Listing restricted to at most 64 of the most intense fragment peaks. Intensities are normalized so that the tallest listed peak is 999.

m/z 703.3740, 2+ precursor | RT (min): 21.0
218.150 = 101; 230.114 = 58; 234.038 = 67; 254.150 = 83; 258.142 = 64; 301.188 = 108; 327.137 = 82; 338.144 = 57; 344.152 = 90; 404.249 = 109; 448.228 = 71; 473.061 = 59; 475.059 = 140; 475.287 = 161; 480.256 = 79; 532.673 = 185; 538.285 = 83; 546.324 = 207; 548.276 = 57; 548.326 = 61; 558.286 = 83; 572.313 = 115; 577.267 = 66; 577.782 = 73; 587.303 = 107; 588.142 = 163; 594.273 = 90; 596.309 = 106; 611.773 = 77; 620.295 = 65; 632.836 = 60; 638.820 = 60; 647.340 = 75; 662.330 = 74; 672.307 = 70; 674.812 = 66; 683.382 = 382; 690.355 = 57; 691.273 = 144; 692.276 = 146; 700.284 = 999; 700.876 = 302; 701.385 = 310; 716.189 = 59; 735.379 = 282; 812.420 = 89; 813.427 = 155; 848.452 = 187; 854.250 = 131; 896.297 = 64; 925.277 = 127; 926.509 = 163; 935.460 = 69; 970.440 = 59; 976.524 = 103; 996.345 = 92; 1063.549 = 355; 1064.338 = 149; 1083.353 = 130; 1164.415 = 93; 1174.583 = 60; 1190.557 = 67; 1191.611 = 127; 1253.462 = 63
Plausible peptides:
1. ITQSQIYDRPGK 99%
Mods: none | Monoisotopic mass: 1404.7361 Da | Mass error: -1.9 ppm | Intensity explained: 21% | Backbone bonds with an ion: 7 of 11 | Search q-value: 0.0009 | Order taken from the database: I1-T2, D8-R9, P10-K12
Marked peaks:
218.150 = 101 (?); 230.114 = 58 (?); 234.038 = 67 (?); 254.150 = 83 (?); 258.142 = 64 (?); 301.188 = 108 (y3+); 327.137 = 82 (?); 338.144 = 57 (?); 344.152 = 90 (?); 404.249 = 109 (?); 448.228 = 71 (?); 473.061 = 59 (?); 475.059 = 140 (?); 475.287 = 161 (?); 480.256 = 79 (y8-NH3++); 532.673 = 185 (?); 538.285 = 83 (?); 546.324 = 207 (?); 548.276 = 57 (?); 548.326 = 61 (?); 558.286 = 83 (b5+); 572.313 = 115 (y5+); 577.267 = 66 (?); 577.782 = 73 (?); 587.303 = 107 (y10-H2O++); 588.142 = 163 (?); 594.273 = 90 (?); 596.309 = 106 (y10++); 611.773 = 77 (?); 620.295 = 65 (?); 632.836 = 60 (?); 638.820 = 60 (?); 647.340 = 75 (?); 662.330 = 74 (?); 672.307 = 70 (?); 674.812 = 66 (?); 683.382 = 382 (?); 690.355 = 57 (?); 691.273 = 144 (?); 692.276 = 146 (?); 700.284 = 999 (?); 700.876 = 302 (?); 701.385 = 310 (?); 716.189 = 59 (?); 735.379 = 282 (y6+); 812.420 = 89 (?); 813.427 = 155 (?); 848.452 = 187 (y7+); 854.250 = 131 (?); 896.297 = 64 (?); 925.277 = 127 (?); 926.509 = 163 (?); 935.460 = 69 (?); 970.440 = 59 (?); 976.524 = 103 (y8+); 996.345 = 92 (?); 1063.549 = 355 (y9+); 1064.338 = 149 (?); 1083.353 = 130 (?); 1164.415 = 93 (?); 1174.583 = 60 (y10-NH3+); 1190.557 = 67 (?); 1191.611 = 127 (y10+); 1253.462 = 63 (?)

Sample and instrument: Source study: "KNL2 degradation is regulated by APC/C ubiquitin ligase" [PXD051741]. The biological material was derived from Arabidopsis thaliana. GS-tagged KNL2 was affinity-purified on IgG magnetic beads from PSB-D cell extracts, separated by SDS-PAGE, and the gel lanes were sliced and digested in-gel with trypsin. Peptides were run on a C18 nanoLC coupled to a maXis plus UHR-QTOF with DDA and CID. Experimental condition: extract: IgG bead affinity purification, in-gel tryptic digest. Proteins were subjected to digestion with trypsin. The experiment used maXis as its mass spectrometer.